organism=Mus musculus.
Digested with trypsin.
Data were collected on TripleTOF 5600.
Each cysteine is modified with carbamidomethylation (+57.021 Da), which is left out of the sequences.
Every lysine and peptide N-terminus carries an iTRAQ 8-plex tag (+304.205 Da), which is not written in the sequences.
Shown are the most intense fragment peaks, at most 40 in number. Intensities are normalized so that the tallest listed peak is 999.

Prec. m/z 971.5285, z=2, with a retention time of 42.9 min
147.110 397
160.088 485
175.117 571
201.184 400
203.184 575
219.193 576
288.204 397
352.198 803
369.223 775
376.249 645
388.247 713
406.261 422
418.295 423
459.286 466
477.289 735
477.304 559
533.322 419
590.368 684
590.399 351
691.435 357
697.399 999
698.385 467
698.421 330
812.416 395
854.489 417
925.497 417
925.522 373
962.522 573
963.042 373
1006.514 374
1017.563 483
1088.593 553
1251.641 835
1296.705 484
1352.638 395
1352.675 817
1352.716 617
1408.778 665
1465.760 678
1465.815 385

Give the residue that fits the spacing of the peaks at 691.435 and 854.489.
The interval measures 163.054 and matches tyrosine (Y), residue mass 163.063.

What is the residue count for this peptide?
Peptide length = 14 residues.

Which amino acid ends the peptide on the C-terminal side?
The residue is arginine (R).

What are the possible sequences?
TALTYYLDITNPPR
Est. probability: 0.99

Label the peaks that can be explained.
y1 = 175.117; y3-NH3 = 352.198; y3 = 369.223; b1 = 406.261; b2-H2O = 459.286; b2 = 477.304; b4 = 691.435; y6 = 697.399; y7 = 812.416; b5 = 854.489; y8 = 925.522; parent-H2O++ = 962.522; b6 = 1017.563; y9 = 1088.593; y10 = 1251.641; y11 = 1352.675; y12 = 1465.760